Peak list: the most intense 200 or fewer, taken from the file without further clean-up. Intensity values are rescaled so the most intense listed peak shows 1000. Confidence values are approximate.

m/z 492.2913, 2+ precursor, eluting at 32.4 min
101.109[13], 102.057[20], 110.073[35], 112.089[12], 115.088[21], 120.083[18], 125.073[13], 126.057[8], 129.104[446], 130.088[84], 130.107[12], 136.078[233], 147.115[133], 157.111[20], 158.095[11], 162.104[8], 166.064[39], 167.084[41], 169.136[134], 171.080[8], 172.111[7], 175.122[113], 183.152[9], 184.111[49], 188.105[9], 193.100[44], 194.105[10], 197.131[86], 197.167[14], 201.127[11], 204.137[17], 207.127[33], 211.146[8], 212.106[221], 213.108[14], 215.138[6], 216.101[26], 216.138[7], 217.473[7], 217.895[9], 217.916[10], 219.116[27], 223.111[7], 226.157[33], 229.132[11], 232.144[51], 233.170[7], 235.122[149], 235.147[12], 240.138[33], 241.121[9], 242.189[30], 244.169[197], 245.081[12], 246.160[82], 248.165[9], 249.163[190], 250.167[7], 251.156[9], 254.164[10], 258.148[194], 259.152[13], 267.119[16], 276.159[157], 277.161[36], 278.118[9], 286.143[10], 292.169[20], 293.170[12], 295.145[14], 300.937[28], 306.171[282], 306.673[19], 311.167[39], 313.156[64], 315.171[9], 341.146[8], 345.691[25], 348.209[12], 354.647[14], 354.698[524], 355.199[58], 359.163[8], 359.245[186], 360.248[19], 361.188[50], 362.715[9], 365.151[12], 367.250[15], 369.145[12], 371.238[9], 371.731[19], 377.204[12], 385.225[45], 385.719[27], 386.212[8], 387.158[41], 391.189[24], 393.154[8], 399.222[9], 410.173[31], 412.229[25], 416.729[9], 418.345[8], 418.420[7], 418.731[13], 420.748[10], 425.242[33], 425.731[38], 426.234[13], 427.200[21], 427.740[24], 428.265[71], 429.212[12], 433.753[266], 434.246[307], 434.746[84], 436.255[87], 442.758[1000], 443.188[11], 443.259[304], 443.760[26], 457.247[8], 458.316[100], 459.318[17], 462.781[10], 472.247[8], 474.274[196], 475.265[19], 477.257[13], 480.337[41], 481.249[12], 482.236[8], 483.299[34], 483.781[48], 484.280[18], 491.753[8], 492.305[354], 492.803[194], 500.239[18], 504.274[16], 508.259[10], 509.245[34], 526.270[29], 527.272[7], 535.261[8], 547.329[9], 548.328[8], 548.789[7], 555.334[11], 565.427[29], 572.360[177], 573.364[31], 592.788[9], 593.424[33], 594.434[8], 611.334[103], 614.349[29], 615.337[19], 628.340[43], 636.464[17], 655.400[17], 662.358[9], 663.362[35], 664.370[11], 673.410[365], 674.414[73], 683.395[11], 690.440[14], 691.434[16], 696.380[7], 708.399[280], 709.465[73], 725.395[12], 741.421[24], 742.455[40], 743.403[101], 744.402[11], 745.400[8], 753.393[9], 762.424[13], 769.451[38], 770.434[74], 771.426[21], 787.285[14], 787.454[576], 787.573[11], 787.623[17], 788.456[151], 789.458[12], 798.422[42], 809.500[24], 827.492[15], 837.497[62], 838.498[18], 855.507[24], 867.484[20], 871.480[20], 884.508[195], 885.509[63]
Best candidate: VPNTNVIAR
Chance of being right: 99%
Elemental formula: C42H74N14O13; Monoisotopic mass: 982.5560 Da; Precursor error: +12.3 ppm; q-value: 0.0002; Neutral mass: 982.568 Da; Residues whose order the peaks leave open: none
Ion assignments: 112.089 [Imm-R-17]; 157.111 [y1-18]; 158.095 [y1-17]; 169.136 [a2]; 175.122 [y1]; 184.111 [int(PN-28)]; 188.105 [int(NT-28)]; 197.131 [b2]; 212.106 [int(PN)]; 213.108 [int(PN) M+1]; 216.101 [int(NT)]; 229.132 [y2-17]; 246.160 [y2]; 295.145 [int(PNT-18)]; 313.156 [int(PNT)]; 315.171 [int(TNV)]; 359.245 [y3]; 360.248 [y3 M+1]; 385.225 [y7-18^2]; 385.719 [y7-17^2]; 412.229 [b4]; 427.200 [int(PNTN)]; 433.753 [y8-18^2]; 434.246 [y8-17^2]; 434.746 [y8-17^2 M+1]; 442.758 [y8^2]; 443.259 [y8^2 M+1]; 443.760 [y8^2 M+2]; 458.316 [y4]; 459.318 [y4 M+1]; 483.781 [parent-17^2]; 484.280 [parent-17^2 M+1]; 508.259 [b5-18]; 509.245 [b5-17]; 526.270 [b5]; 527.272 [b5 M+1]; 555.334 [y5-17]; 572.360 [y5]; 573.364 [y5 M+1]; 655.400 [y6-18]; 673.410 [y6]; 674.414 [y6 M+1]; 770.434 [y7-17]; 787.454 [y7]; 788.456 [y7 M+1]; 789.458 [y7 M+2]; 867.484 [y8-17]; 884.508 [y8]; 885.509 [y8 M+1]
Probably co-isolated: RPILIDEK/2 at m/z 492.31, with 147.115 [y1]; 254.164 [b2]; 276.159 [y2]; 367.250 [b3]; 391.189 [y3]; 480.337 [b4]; 504.274 [y4]; 593.424 [b5]; 837.497 [b7]

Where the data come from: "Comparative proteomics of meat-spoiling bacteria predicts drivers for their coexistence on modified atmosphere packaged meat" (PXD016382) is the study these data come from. The sample: material: bacterial cells; medium: meat simulation medium; time: exponential growth phase. The protein sample was treated with trypsin for digestion. Spectra were acquired by HCD fragmentation; the instrument was Q Exactive HF-X.